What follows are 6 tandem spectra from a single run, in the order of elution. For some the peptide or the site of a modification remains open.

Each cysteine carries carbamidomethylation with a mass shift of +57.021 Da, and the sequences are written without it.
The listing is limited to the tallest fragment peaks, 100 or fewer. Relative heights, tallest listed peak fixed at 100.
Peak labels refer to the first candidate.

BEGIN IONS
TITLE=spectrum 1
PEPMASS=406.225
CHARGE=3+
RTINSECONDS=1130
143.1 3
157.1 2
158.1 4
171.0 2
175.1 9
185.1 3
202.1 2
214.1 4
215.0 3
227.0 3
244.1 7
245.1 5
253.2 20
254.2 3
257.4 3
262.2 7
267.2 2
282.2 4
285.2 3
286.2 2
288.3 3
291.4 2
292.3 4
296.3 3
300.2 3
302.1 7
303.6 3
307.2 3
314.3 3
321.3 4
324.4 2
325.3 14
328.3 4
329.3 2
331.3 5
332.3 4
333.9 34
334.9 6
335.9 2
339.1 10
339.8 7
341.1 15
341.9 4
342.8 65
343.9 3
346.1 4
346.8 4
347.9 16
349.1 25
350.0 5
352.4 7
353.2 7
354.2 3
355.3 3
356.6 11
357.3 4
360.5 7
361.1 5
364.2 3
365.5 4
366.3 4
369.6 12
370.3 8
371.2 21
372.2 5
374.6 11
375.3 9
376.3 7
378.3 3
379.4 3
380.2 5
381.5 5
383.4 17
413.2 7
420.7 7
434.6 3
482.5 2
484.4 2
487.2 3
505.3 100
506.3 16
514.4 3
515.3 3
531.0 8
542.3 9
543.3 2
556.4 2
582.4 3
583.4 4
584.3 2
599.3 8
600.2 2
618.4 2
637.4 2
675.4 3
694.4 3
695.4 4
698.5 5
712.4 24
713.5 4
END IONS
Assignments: {"175.1": "y1 +R", "262.2": "y2 +S", "349.1": "y3 +S", "505.3": "y5 +VG", "253.2": "y5 2+", "618.4": "y6 +I", "675.4": "y7 +G", "285.2": "b2 +(+27.99)-KK", "413.2": "b3 +Q", "542.3": "b4 +E", "599.3": "b5 +G", "712.4": "b6 +I", "356.6": "b6 2+", "347.9": "b6-H2O 2+", "506.3": "y5 isotope", "543.3": "b4 isotope", "600.2": "b5 isotope", "713.5": "b6 isotope"}
Rank 1: (+27.99)-KKQEGIVGSSR
Probability: 75%
Close rivals: K(+27.99)KQEGIVGSSR, probability 10%
These differ only in where the modification sits.
Source protein: H(+)/Cl(-) exchange transporter 3 (Clcn3, P51791)
Measured neutral mass: 1215.653 Da

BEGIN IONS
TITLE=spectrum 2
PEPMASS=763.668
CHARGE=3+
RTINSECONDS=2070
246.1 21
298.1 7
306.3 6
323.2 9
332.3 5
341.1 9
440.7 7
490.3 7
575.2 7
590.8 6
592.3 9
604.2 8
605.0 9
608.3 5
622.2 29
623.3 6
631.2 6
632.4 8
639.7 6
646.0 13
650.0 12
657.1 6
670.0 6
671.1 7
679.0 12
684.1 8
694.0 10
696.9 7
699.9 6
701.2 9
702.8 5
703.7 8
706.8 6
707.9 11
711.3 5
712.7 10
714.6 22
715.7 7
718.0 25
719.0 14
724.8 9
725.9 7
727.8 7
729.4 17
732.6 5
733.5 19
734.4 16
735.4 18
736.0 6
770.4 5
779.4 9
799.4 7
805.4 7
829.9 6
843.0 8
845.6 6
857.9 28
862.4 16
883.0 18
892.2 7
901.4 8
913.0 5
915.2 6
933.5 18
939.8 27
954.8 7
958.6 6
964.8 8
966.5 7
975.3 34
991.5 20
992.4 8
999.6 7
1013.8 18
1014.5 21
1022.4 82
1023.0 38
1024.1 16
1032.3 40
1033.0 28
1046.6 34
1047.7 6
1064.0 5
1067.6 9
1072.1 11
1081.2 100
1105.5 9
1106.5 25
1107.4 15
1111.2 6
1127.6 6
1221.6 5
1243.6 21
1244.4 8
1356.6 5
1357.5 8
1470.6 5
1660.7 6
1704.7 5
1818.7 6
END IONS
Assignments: {"246.1": "y2 +AR", "490.3": "y4 +ED", "604.2": "y5 +N", "733.5": "y6 +E", "862.4": "y7 +E", "991.5": "y8 +E", "1106.5": "y9 +N(+0.98)", "1243.6": "y10 +H", "622.2": "y10 2+", "1356.6": "y11 +L", "679.0": "y11 2+", "857.9": "y14 2+ +TEQ", "939.8": "y15 2+ +Y", "975.3": "y16 2+ +A", "1032.3": "y17 2+ +D", "1081.2": "y18 2+ +P", "341.1": "b3 +KPD", "575.2": "b5 +AY", "805.4": "b7 +TE", "933.5": "b8 +Q", "1046.6": "b9 +L", "592.3": "b10 2+ +H", "650.0": "b11 2+ +N(+0.98)", "714.6": "b12 2+ +E", "1022.4": "b17 2+", "670.0": "y11-H2O 2+", "1072.1": "y18-H2O 2+", "323.2": "b3-H2O", "992.4": "y8 isotope", "1047.7": "b9 isotope", "1107.4": "y9 isotope", "1244.4": "y10 isotope"}
Rank 1: KPDAYTEQLHN(+0.98)EEENEDAR
Probability: 98%
Close rivals: none found
Formula: C94H141N27O40
Share of listed intensity explained: 52%
Bonds covered: 15 of 18
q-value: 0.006
Source protein: Proton-transporting V-type ATPase complex assembly regulator TMEM9 (Tmem9, Q9CR23)
Measured neutral mass: 2287.982 Da
Stretches of unproven order: T6-E7, E16-D17, A18-R19

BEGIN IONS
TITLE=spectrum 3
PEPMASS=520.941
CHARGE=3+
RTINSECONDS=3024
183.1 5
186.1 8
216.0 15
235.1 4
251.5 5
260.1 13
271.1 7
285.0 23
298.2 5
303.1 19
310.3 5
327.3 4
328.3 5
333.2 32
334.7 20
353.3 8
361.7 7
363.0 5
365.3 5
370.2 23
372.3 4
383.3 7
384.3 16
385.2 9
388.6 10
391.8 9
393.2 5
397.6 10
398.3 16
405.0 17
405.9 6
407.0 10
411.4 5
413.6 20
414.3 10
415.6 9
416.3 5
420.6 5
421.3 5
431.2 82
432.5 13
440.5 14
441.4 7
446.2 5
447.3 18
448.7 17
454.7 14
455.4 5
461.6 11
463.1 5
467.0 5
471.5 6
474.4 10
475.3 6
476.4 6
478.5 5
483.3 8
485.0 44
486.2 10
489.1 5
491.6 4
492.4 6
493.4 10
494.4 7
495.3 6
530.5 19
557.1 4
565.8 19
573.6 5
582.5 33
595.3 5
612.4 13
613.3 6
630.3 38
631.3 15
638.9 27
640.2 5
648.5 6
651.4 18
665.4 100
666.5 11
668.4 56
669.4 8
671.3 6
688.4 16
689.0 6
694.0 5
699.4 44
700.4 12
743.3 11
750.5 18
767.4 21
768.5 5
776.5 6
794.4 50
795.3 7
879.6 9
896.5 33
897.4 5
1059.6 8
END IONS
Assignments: {"303.1": "y2 +QR", "431.2": "y3 +Q", "665.4": "y5 +YA", "333.2": "y5 2+", "794.4": "y6 +E", "397.6": "y6 2+", "447.3": "y7 2+ +V", "582.5": "y9 2+ +NK(+27.99)", "638.9": "y10 2+ +L", "688.4": "y11 2+ +V", "186.1": "b2 +AN", "398.3": "b4 +VL", "668.4": "b6 +NK(+27.99)", "334.7": "b6 2+", "767.4": "b7 +V", "384.3": "b7 2+", "896.5": "b8 +E", "448.7": "b8 2+", "1059.6": "b9 +Y", "530.5": "b9 2+", "565.8": "b10 2+ +A", "630.3": "b11 2+ +Q", "694.0": "b12 2+ +Q", "370.2": "a4", "666.5": "y5 isotope", "669.4": "b6 isotope", "768.5": "b7 isotope", "795.3": "y6 isotope", "897.4": "b8 isotope"}
Rank 1: ANVLNK(+27.99)VEYAQQR
Probability: 90%
Close rivals: none found
Formula: C67H109N21O22
Share of listed intensity explained: 52%
Bonds covered: 10 of 12
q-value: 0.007
Source protein: Transmembrane protein 9B (Tmem9b, Q9JJR8)
Measured neutral mass: 1559.801 Da
Stretches of unproven order: A1-N2, N5-K6

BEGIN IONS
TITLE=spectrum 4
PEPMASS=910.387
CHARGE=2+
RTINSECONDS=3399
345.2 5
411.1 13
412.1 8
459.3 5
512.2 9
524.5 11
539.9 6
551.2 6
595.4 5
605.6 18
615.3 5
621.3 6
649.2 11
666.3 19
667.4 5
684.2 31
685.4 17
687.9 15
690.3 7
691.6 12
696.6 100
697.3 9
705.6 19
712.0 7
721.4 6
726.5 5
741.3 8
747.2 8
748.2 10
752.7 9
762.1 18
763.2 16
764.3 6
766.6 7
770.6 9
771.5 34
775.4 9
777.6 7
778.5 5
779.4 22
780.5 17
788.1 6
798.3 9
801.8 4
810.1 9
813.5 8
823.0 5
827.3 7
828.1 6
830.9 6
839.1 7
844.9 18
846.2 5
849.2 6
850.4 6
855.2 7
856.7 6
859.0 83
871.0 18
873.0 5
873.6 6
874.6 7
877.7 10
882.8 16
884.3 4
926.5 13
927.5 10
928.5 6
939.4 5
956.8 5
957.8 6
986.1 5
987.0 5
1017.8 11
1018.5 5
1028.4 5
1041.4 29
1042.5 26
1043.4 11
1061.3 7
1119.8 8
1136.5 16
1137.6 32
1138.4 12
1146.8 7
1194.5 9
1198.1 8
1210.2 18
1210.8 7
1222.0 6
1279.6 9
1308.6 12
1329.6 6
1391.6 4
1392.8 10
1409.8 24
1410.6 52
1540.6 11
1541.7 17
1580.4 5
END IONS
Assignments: {"411.1": "y3 +MFN", "779.4": "y7", "1136.5": "y10 +NQD", "1308.6": "y12 +TA", "512.2": "b4", "684.2": "b6 +TA", "798.3": "b7 +N", "926.5": "b8 +Q", "1041.4": "b9 +D", "1540.6": "b14", "666.3": "b6-H2O", "1279.6": "b12-NH3", "1391.6": "b13-H2O", "667.4": "b6-H2O isotope", "685.4": "b6 isotope", "927.5": "b8 isotope"}
Rank 1: (+27.99)-HM(+15.99)AQTANQDPASIMFN
Probability: 80%
Close rivals: none found
Measured neutral mass: 1818.759 Da

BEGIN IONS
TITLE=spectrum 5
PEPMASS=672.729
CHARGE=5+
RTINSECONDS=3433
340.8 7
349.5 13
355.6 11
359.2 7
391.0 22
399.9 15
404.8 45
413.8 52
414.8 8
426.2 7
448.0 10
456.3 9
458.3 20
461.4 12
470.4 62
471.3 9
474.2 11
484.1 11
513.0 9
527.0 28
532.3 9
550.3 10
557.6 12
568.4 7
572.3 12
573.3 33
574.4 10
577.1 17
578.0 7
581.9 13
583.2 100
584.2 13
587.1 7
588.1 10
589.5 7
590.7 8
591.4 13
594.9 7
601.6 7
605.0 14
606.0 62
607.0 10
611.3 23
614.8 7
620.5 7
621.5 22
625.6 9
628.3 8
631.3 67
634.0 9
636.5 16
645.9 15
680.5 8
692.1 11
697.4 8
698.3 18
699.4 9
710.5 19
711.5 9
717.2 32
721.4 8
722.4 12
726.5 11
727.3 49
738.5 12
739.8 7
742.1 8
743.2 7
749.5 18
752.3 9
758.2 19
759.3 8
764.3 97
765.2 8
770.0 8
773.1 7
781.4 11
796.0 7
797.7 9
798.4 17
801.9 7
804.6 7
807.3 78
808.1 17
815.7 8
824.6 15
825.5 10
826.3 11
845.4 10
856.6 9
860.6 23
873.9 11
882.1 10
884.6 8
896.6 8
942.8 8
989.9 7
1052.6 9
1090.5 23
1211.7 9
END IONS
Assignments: {"359.2": "y3 +LAR", "458.3": "y4 +V", "573.3": "y5 +D", "781.4": "y7 +AH", "606.0": "y11 2+", "738.5": "y13 2+ +HQ", "796.0": "y14 2+ +D", "824.6": "y15 2+ +G", "873.9": "y16 2+ +V", "583.2": "y16 3+", "727.3": "y20 3+", "474.2": "b4", "611.3": "b5 +H", "698.3": "b6 +S", "826.3": "b7 +Q", "413.8": "b7 2+", "470.4": "b8 2+ +L", "1052.6": "b9 +L", "527.0": "b9 2+", "856.6": "b15 2+", "717.2": "b19 3+", "749.5": "b13 2+ or b20 3+", "807.3": "b14 2+ or y22 3+", "574.4": "y5 isotope", "699.4": "b6 isotope"}
Rank 1: RLFGHSQLLQSDDDVGDHQPFANAHDVLAR isolated at M+1
Probability: 55%
Close rivals: RLFGHSQLLQSDDDVGDHQPFAN(+0.98)AHDVLAR, probability 25%
Source protein: Transmembrane protein 9B (Tmem9b, Q9JJR8)
Measured neutral mass: 3358.609 Da (M+1 peak)

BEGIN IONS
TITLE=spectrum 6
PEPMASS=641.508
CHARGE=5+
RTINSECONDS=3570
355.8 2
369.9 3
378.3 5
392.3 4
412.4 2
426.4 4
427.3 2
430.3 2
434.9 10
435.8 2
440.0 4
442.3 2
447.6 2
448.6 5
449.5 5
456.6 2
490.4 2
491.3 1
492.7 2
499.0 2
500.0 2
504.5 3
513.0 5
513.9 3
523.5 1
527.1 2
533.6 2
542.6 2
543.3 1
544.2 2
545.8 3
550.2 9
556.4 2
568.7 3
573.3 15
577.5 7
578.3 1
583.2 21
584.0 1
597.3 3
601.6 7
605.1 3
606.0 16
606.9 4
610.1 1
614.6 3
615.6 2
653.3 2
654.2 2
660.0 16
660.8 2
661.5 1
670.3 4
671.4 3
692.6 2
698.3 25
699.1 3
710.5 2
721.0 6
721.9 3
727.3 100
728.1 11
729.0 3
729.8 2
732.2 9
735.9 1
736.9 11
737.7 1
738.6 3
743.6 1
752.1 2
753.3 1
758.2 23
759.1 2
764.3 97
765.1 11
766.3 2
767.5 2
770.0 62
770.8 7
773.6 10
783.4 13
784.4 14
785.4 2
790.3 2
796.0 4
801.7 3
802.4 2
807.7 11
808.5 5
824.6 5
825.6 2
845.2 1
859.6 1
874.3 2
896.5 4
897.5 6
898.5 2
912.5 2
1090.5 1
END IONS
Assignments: {"573.3": "y5", "710.5": "y6 +H", "727.3": "y20 3+", "807.7": "y22 3+ +LQ", "783.4": "b7"}
Rank 1: LFGHSQLLQSDDDVGDHQPFAN(+0.98)AHDVLAR
Probability: 35%
Close rivals: LFGHSQLLQSDDDVGDHQPFANAHDVLAR isolated at M+1, probability 25%; LFGHSQLLQSDDDVGDHQ(+0.98)PFANAHDVLAR, probability 25%
Source protein: Transmembrane protein 9B (Tmem9b, Q9JJR8)
Measured neutral mass: 3202.504 Da

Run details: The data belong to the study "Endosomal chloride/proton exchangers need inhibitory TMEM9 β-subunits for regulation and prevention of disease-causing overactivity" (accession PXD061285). Sample species: Mus musculus. Digestion was done with trypsin. Instrument: LTQ Orbitrap Elite (fragmentation by CID). Fragment m/z values are accurate only to about 0.5.